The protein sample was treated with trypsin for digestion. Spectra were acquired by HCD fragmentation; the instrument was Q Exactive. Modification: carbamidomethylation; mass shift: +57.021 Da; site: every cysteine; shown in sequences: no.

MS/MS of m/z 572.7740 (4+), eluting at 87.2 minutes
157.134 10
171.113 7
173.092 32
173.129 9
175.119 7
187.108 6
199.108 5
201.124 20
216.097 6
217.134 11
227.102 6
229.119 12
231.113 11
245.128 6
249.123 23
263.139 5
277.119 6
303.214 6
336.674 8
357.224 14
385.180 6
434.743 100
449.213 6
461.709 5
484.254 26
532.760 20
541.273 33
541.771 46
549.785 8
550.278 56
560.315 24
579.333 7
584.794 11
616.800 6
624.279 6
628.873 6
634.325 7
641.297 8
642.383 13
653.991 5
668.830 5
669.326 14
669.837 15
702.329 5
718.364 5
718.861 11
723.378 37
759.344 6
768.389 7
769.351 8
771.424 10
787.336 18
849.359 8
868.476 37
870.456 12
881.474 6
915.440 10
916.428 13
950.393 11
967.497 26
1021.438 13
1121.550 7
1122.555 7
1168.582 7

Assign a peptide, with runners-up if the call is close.
TAADHAGYYAVSNPFYGAEKR [0.99]

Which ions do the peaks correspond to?
723.378 [y6], 541.273 [y9^2], 173.092 [b2], 484.254 [y8^2], 967.497 [y8], 560.315 [y5], 532.760 [y9-NH3^2], 787.336 [b8], 1021.438 [b10], 584.794 [y10^2], 950.393 [b9], 634.325 [y11^2], 1168.582 [y10], 175.119 [y1], 303.214 [y2], 759.344 [a8], 624.279 [b7]

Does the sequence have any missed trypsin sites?
It contains 1, located after K20.

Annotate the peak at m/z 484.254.
Assignment for m/z 484.254: y8^2, i.e. the last 8 residues (PFYGAEKR), charge 2+.

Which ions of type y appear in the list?
y1, y2, y5, y6, y8, y9, y10 and y11.